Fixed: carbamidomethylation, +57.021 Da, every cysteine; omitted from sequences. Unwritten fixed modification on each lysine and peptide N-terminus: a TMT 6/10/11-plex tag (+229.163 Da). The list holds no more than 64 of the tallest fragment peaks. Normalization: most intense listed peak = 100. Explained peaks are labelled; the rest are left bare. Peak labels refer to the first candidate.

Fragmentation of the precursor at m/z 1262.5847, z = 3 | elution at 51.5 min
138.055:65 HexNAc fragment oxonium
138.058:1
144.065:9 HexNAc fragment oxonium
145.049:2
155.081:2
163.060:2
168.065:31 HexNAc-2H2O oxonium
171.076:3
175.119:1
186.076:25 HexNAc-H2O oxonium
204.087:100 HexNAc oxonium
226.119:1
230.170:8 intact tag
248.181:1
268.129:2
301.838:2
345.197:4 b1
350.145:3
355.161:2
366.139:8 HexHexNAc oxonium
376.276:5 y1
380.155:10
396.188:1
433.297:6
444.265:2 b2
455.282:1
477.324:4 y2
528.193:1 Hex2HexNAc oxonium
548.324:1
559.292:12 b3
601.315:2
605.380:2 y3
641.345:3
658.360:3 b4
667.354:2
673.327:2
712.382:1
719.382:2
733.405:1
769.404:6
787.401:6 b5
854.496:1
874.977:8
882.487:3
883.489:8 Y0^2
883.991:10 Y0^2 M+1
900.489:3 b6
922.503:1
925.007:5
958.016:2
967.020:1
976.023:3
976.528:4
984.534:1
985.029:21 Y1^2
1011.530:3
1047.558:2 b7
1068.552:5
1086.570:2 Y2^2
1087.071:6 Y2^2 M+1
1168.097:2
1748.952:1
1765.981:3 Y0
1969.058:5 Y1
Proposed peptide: DVDVELFNQTK plus an N-glycan near 2020 Da; its composition is open
P(correct): 90%
Close rivals: none

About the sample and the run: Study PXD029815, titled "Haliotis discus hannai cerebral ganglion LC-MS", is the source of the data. The sample is from Haliotis discus hannai. The sample: run type: fraction series; material: cerebral ganglion; time of day: 00:00 (group D) and 12:00 (group L) mixed in TMT set. Digest: trypsin. Instrument and fragmentation method: LTQ FT, HCD.